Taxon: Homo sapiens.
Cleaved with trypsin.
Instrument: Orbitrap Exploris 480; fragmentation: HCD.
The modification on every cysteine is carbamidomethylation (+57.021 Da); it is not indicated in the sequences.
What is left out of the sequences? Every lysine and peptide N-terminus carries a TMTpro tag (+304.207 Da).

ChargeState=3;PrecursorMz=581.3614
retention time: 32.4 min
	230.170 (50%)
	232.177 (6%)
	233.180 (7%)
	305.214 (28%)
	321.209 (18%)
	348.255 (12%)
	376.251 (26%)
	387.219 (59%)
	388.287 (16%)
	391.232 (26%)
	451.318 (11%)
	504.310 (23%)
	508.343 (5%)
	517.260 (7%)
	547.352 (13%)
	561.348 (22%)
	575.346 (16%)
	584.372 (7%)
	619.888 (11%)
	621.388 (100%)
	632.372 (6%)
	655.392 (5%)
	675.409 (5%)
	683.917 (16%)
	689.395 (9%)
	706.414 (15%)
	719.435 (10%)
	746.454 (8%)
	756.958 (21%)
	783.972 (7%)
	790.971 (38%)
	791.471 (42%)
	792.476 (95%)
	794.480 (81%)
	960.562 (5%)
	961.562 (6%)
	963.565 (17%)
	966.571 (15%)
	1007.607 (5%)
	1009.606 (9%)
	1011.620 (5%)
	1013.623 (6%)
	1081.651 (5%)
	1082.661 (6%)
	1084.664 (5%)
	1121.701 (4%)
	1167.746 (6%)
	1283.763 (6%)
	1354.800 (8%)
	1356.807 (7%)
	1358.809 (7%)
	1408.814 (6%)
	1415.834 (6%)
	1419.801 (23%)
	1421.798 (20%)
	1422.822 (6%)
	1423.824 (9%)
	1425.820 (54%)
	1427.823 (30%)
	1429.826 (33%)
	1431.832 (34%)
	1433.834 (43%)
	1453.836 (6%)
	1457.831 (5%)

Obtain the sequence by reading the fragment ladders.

Since the precursor at m/z 581.3614 has charge 3+, its neutral mass is 1741.062 Da.

y ladder, read from the C-terminal end, beginning with water plus a proton (19.018):
y1 451.318: +432.300 = K(+304.21)
y2 508.343: +57.025 = G
y3 621.388: +113.045 = P(+15.99)
From the final y ion to the whole peptide (MH+): 1120.68 = residues not identified by this step

b series from the N-terminal end, starting value H+ (1.007):
b1 376.251: +375.244 = A with the terminal +304.21
b2 504.310: +128.059 = Q
b3 575.346: +71.036 = A
b4 632.372: +57.026 = G
b5 689.395: +57.023 = G
b6 1121.701: +432.306 = K(+304.21)
From the final b ion to the whole peptide (MH+ minus water): 602.36 = residues not identified by this step

This spectrum was matched to AQAGGKP[Oxidation]GK, which has a computed mass of 1741.067 Da.

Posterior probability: 90%
Peak labels: 451.318 = y1, 508.343 = y2, 621.388 = y3, 584.372 = y6^2+, 619.888 = y7^2+, 683.917 = y8^2+, 376.251 = b1, 504.310 = b2, 575.346 = b3, 632.372 = b4, 689.395 = b5, 1121.701 = b6, 561.348 = b6^2+, 675.409 = y8-NH3^2+, 348.255 = a1, 547.352 = a3, 305.214 = intact tag